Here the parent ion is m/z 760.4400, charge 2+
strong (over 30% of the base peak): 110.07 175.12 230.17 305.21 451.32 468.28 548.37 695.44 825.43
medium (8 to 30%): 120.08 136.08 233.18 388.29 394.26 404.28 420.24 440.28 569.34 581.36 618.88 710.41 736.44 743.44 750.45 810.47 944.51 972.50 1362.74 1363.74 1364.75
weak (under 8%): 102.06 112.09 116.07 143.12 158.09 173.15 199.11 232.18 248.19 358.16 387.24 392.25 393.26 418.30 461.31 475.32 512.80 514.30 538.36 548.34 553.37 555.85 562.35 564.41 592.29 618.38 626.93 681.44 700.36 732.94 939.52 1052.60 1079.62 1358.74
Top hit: (tmtpro)-YLEDFPK(tmtpro) [confident, 99%]
Error: +4.9 ppm
Matched intensity: 57%
Bond coverage: 6 of 6
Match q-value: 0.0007
Source protein: Small ribosomal subunit protein mS31 (Mrps31, Q61733)
Protein positions: 326-332
Protein's organism: Mus musculus
Measured neutral mass: 1518.865 Da
Residues the ladder does not order: none
Annotated peaks:
102.06 → Imm-E
120.08 → Imm-F
136.08 → Imm-Y
305.21 → intact tag
358.16 → LED internal
440.28 → a(1)
451.32 → y(1)
468.28 → b(1)
548.37 → y(2)
553.37 → a(2)
581.36 → b(2)
695.44 → y(3)
710.41 → b(3)
810.47 → y(4)
825.43 → b(4)
939.52 → y(5)
944.51 → a(5)
972.50 → b(5)
1052.60 → y(6)

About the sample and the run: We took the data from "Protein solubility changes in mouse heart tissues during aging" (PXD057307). In terms of species, the sample is from Mus musculus. Recorded for this sample: material: heart tissue; fraction: 40. The digest was prepared with trypsin. Spectra were acquired by HCD fragmentation; the instrument was Q Exactive HF.